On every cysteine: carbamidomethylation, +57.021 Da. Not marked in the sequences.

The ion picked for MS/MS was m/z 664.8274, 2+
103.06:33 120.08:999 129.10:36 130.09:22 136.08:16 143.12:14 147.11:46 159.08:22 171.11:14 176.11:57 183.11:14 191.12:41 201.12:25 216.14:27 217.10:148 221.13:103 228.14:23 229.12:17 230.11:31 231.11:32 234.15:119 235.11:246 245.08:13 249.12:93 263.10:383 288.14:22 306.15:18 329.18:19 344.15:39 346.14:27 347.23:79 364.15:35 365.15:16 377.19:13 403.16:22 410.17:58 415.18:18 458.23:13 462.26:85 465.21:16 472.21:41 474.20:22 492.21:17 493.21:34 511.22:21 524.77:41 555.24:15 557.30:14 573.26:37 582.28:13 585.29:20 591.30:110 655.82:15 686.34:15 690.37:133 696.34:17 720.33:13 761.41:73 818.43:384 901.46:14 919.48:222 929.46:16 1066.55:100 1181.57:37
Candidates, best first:
1. FDFTGAVEDISK | confident
Modifications: none
Elemental formula: C60H89N13O21
Calculated monoisotopic mass: 1327.6296 Da
Share of listed intensity explained: 87%
Backbone bonds with an ion: 11 of 11
Source protein: Aspartate aminotransferase, mitochondrial (GOT2, P00505)
Location: 189-200
Taxon: Homo sapiens
Fragment assignments: 120.08 (immonium F), 129.10 (y1-H2O), 130.09 (y1-NH3), 143.12 (int. AV-CO), 147.11 (y1), 159.08 (int. TG), 171.11 (int. AV), 183.11 (int. IS-H2O), 201.12 (int. IS), 216.14 (y2-H2O), 221.13 (int. FT-CO), 228.14 (int. GAV), 229.12 (int. VE), 230.11 (int. TGA), 231.11 (int. FT-H2O), 234.15 (y2), 235.11 (a2), 245.08 (int. ED), 249.12 (int. FT), 263.10 (b2), 288.14 (int. FTG-H2O), 306.15 (int. FTG), 329.18 (int. TGAV), 344.15 (int. VED), 346.14 (int. DFT-H2O), 347.23 (y3), 364.15 (int. DFT), 377.19 (int. FTGA), 410.17 (b3), 415.18 (int. AVED), 462.26 (y4), 493.21 (b4-H2O), 511.22 (b4), 524.77 (y10-H2O++), 582.28 (y11-H2O++), 591.30 (y5), 655.82 (prec-H2O++), 690.37 (y6), 761.41 (y7), 818.43 (y8), 901.46 (y9-H2O), 919.48 (y9), 1066.55 (y10), 1181.57 (y11)

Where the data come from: The biological source of the sample is Homo sapiens. Ion dissociation was performed by HCD.